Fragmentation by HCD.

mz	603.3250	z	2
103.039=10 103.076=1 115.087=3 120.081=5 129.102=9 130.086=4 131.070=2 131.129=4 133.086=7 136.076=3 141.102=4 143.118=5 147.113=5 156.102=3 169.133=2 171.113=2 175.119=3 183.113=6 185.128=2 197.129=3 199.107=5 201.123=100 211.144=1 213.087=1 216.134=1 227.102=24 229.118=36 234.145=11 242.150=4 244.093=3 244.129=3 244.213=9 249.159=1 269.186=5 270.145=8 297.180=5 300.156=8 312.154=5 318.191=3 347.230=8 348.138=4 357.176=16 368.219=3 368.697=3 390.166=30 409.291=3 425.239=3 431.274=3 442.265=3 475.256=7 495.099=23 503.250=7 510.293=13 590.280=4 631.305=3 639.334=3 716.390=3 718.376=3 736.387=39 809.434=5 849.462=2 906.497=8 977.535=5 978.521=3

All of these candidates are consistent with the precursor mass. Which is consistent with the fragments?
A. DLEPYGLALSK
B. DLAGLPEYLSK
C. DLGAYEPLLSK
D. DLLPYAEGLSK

The answer is B, DLAGLPEYLSK.

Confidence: 0.99
Peak labels: 201.12 a2; 736.39 y6; 229.12 b2; 390.17 PEY internal; 227.10 PE internal; 357.18 b4; 510.29 y4; 234.15 y2; 129.10 y1-18; 347.23 y3; 300.16 b3; 906.50 y8; 503.25 LPEY internal; 977.54 y9; 199.11 PE-28 internal; 147.11 y1; 143.12 GL-28 internal; 242.15 LAG internal; 130.09 y1-17; 590.28 PEYLS internal; 425.24 y7^2+; 639.33 y5; 136.08 Imm-Y; 718.38 y6-18; 368.70 y6^2+; 185.13 LA internal; 171.11 GL internal; 211.14 LP internal; 216.13 y2-18